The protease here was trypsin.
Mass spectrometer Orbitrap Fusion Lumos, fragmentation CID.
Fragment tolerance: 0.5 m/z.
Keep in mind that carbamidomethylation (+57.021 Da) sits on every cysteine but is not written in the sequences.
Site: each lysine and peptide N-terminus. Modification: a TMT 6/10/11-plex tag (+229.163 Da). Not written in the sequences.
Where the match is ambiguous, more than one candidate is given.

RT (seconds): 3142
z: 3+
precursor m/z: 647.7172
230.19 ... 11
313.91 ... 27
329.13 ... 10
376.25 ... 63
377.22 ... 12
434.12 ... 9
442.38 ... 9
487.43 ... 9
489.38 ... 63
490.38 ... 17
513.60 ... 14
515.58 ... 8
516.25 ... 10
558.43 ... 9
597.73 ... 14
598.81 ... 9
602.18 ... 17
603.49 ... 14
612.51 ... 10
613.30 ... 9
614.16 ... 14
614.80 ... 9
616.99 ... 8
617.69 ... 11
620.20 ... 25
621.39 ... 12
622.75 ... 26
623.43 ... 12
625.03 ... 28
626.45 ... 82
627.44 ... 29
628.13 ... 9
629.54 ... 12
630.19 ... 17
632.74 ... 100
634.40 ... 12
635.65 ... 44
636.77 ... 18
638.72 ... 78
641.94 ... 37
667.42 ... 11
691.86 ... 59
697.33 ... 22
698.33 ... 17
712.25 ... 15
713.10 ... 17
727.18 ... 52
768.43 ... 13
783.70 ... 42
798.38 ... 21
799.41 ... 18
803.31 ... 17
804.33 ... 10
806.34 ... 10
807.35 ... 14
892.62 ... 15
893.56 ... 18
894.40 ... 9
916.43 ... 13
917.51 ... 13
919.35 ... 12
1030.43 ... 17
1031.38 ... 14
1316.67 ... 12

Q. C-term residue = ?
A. Lysine, K.

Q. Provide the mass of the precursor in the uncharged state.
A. First m/z − 1.00728, then × 3: 1940.130 Da.

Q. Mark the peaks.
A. {"y1 +K": 376.25, "y2 +L": 489.38, "y3 +H": 626.45, "y4 +A": 697.33, "y5 +T": 798.38, "y8++ +GGL": 513.60, "y14++": 807.35, "b1 +V": 329.13, "b2 +I": 442.38, "b3 +C": 602.18, "b6 +GSG": 803.31, "b7 +L": 916.43, "b8++ +G": 487.43, "b9 +G": 1030.43, "b9++": 515.58, "b11++ +LT": 622.75, "b13++ +AH": 727.18, "b14++ +L": 783.70, "y6-H2O": 893.56, "y11-H2O++": 632.74, "y1 isotope": 377.22, "y2 isotope": 490.38, "y3 isotope": 627.44, "b6 isotope": 804.33, "y6-H2O isotope": 894.40, "b9 isotope": 1031.38}

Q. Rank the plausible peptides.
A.
1. VICGSGLGGLTAHLK (99%)

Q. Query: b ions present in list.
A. b1, b2, b3, b6, b7, b8, b9, b11, b13 and b14.

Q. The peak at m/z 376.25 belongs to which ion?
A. m/z 376.25 is identified as y1, representing the last residue (K), charge 1+.

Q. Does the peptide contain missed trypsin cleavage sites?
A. It has none.